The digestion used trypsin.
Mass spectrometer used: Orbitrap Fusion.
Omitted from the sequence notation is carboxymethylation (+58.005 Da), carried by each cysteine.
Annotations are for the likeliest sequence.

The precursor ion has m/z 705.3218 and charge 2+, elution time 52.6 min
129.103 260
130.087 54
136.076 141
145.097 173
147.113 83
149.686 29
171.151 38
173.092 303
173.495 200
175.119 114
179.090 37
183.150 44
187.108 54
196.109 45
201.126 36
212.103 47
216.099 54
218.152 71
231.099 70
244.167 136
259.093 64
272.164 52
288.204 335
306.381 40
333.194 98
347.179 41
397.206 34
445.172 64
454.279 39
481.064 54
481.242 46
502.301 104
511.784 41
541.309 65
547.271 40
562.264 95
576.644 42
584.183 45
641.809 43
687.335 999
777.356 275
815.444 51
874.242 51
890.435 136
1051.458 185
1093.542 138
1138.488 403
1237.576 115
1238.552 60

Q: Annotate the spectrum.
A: 147.113 = y1, 333.194 = y2, 562.264 = y4, 777.356 = y6, 890.435 = y7, 1051.458 = y8, 1138.488 = y9, 173.092 = b2, 272.164 = b3, 129.103 = y1-H2O, 130.087 = y1-NH3, 145.097 = a2, 244.167 = a3, 445.172 = internal-SQND

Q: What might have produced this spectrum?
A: TAVSCLSQNDWK
Estimated confidence: secure